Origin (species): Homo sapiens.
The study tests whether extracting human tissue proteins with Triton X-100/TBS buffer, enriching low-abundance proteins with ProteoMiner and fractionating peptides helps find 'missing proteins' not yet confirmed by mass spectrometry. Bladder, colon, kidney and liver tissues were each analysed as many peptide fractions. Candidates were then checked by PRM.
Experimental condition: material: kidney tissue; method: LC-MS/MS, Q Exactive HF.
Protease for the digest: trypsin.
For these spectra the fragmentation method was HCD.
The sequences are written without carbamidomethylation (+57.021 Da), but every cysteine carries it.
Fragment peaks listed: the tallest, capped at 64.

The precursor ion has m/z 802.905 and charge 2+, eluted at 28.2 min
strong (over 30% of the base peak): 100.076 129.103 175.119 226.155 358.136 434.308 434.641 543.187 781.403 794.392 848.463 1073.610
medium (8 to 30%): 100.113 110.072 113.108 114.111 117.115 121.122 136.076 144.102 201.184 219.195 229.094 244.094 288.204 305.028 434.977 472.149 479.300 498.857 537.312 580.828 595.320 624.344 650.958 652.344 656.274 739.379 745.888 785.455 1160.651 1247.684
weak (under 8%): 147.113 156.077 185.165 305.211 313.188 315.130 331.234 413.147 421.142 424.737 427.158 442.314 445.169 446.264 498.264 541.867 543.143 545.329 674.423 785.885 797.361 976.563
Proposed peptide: [Carbamyl]-ANESSPKPVGPPPER
Probability: 99%
Monoisotopic mass: 1603.7954 Da | Taxon: Homo sapiens | Neutral mass: 1603.795 Da | Stretches of unproven order: P8-V9, P12-E14
Assigned peaks: y1 (175.119) | b2 (229.094) | internal SPK (313.188) | b3 (358.136) | y8++ (424.737) | b4-H2O (427.158) | b4 (445.169) | internal PKPVG (479.300) | y4 (498.264) | y10++ (537.312) | y11++ (580.828) | y5 (595.320) | y12++ (624.344) | y6 (652.344) | y14++ (745.888) | parent-NH3++ (794.392) | y8 (848.463) | y9 (976.563) | y10 (1073.610) | y11 (1160.651) | y12 (1247.684)